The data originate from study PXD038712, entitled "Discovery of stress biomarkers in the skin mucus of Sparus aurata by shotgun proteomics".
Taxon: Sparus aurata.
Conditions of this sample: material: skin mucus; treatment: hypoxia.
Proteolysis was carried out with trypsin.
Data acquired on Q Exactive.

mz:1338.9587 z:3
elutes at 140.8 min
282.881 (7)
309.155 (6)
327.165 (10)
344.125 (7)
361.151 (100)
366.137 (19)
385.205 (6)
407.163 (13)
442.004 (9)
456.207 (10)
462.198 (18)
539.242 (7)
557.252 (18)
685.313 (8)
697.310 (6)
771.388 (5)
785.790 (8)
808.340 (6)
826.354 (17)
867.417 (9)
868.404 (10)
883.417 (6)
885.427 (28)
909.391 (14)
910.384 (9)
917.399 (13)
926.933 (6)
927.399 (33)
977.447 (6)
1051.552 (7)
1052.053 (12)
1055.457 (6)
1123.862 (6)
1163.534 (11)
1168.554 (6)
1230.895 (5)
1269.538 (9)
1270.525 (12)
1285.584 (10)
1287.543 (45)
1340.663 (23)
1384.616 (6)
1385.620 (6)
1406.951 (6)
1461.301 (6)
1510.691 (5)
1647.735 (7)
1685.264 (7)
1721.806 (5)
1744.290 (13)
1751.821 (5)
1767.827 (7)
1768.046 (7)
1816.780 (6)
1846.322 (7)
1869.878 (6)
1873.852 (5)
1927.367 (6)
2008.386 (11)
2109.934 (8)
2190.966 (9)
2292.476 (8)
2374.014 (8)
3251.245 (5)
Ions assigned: {"361.15": "y3", "462.20": "y4", "917.40": "y8", "1287.54": "y12", "385.21": "b4", "771.39": "b8", "885.43": "b9", "1510.69": "b15", "1767.83": "b18", "344.13": "y3-NH3", "1269.54": "y12-H2O", "1270.53": "y12-NH3", "867.42": "b9-H2O", "868.40": "b9-NH3", "309.16": "PTQ-H2O internal", "327.17": "PTQ internal", "456.21": "PTQE internal", "557.25": "PTQET internal"}
Peptide: ISPSPSTTNPGNLDEGSLTTTESLLSQPEGSPTQETPMN - possible, 60%
Observed mass: 4013.854 Da